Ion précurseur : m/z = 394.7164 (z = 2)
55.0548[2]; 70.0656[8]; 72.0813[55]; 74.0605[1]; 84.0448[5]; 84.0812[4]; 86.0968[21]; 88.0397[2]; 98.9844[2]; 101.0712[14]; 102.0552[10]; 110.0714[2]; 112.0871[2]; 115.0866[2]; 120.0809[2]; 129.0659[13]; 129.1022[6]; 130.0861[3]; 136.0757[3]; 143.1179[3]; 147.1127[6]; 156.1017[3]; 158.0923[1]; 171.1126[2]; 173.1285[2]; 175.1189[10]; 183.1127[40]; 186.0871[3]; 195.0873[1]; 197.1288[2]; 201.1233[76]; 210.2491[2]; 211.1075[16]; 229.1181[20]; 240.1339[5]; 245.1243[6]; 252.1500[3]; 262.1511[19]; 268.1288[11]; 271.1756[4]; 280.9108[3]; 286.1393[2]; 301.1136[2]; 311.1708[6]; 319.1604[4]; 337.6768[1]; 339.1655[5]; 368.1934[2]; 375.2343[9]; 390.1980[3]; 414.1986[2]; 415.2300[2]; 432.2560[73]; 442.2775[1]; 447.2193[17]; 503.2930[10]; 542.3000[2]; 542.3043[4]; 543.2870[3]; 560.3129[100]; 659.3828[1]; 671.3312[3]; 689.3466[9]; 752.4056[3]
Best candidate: EVGAGISR (prob. 0.99)
Molecular formula: C32H57N11O12
Theoretical neutral mass: 787.4188 Da
Mass error: -0.7 ppm
Matched intensity: 76%
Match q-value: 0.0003
Protein match: Isopentenyl-diphosphate delta-isomerase (fni, A0A060HHI3)
Residues: 202-209
Organism: Nitrososphaera viennensis
Order not shown by the fragments: none
Labelled peaks:
m/z 175.12: y1 +R
m/z 262.15: y2 +S
m/z 375.23: y3 +I
m/z 432.26: y4 +G
m/z 503.29: y5 +A
m/z 252.15: y5++
m/z 560.31: y6 +G
m/z 659.38: y7 +V
m/z 229.12: b2 +EV
m/z 286.14: b3 +G
m/z 414.20: b5 +AG
m/z 158.09: y1-NH3
m/z 245.12: y2-NH3
m/z 415.23: y4-NH3
m/z 542.30: y6-H2O
m/z 543.29: y6-NH3
m/z 211.11: b2-H2O
m/z 268.13: b3-H2O
m/z 339.17: b4-H2O
m/z 102.06: a1
m/z 201.12: a2
m/z 101.07: int(GA-CO)
m/z 129.07: int(GA)
m/z 143.12: int(GI-CO)
m/z 171.11: int(GI)
m/z 186.09: int(GAG)
m/z 72.08: imm V
m/z 84.04: imm E-H2O
m/z 86.10: imm L/I
m/z 112.09: imm R-NH3

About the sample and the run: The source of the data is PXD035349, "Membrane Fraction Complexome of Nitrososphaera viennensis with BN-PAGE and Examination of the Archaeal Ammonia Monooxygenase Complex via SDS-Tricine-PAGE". Species sampled: Nitrososphaera viennensis EN76. Conditions of this sample: strain: EN76; material: membrane fraction; medium: freshwater medium with ammonium chloride and pyruvate; setting: continuous bioreactor culture; extract: n-dodecyl-beta-D-maltoside solubilised membrane proteins, gel bands. The digestion used trypsin. What were the spectra measured on? Q Exactive HF. Fragment m/z values are singly charged equivalents where a charge could be assigned, and as recorded otherwise.